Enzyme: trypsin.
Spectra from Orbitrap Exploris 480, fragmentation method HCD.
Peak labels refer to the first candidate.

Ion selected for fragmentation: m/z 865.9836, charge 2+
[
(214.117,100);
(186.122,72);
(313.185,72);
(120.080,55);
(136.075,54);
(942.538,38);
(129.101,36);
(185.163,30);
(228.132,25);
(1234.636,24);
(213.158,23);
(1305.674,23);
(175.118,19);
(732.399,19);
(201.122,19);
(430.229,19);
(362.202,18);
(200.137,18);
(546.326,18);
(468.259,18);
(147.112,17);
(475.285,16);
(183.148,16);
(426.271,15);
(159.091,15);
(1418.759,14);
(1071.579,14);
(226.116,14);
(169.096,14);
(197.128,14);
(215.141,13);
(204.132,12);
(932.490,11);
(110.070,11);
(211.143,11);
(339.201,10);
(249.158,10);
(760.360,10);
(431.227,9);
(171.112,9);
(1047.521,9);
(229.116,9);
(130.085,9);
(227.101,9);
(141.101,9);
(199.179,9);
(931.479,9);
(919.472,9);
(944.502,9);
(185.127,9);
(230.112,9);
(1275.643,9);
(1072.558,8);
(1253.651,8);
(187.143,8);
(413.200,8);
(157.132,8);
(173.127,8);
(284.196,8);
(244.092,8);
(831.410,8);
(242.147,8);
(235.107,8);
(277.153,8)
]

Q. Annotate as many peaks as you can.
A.
214.12,b2
186.12,a2
313.19,b3
136.08,Y immonium
942.54,y9
129.10,y1-H2O
185.16,internal VI-CO
1234.64,y11
213.16,internal VI
1305.67,y12
732.40,y7
362.20,y4
546.33,y6
468.26,internal PIWA
147.11,y1
475.29,y5
183.15,internal PI-CO
426.27,b4
159.09,W immonium
1418.76,y13
1071.58,y10
204.13,y2
211.14,internal PI
171.11,internal IG
130.09,y1-NH3
227.10,internal EP
185.13,internal IA
157.13,internal IA-CO
284.20,internal VIA
242.15,internal AIG
235.11,internal AY

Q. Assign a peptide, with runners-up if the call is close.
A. NVVIAYEPIWAIGTGK - high, 99%

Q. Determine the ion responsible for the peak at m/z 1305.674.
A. The peak at m/z 1305.674 is the ion y12, which here means the last 12 residues (AYEPIWAIGTGK), charge 1+.

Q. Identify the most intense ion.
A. Assignment for m/z 214.117: b2, i.e. the first 2 residues (NV), charge 1+.

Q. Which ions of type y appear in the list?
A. y1, y2, y4, y5, y6, y7, y9, y10, y11, y12 and y13.